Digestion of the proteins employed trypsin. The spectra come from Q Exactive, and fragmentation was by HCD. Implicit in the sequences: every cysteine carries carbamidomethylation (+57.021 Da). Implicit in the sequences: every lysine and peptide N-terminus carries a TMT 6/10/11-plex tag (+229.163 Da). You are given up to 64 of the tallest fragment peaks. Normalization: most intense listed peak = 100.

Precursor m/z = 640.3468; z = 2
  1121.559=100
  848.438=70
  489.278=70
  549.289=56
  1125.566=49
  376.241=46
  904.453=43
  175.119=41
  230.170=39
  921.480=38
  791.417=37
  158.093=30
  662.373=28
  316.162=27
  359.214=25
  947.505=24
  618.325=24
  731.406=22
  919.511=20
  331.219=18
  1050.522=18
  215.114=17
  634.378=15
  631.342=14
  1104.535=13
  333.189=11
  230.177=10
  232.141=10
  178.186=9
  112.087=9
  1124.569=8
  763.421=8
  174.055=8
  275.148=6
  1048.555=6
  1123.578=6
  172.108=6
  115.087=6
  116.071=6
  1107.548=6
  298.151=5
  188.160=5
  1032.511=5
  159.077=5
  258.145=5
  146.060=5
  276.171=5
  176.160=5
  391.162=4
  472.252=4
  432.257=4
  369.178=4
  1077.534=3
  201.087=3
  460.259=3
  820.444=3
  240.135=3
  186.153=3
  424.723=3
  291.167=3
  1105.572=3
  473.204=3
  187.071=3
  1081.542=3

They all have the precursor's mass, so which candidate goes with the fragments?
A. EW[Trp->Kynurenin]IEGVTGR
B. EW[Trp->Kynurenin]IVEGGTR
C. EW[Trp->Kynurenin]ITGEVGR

Select A (EW[Trp->Kynurenin]IEGVTGR). b and y ions matched: 16 for A, 11 for B and 13 for C.

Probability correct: 90%
Fragment annotation: b5 848.438, y5 489.278, b2 549.289, y8-17 904.453, y1 175.119, whole tag 230.170, y8 921.480, b4 791.417, y1-17 158.093, b3 662.373, y3-17 316.162, b1 359.214, b6 947.505, y6 618.325, y7 731.406, a6 919.511, a1 331.219, y2-17 215.114, a3 634.378, parent-18^2 631.342, y3 333.189, y2 232.141, R-17 immonium 112.087, a4 763.421, b7 1048.555, int TG 159.077, int GVT 258.145, y5-17 472.252, y4 432.257, a5 820.444, int GVT-18 240.135, b8 1105.572, int EG 187.071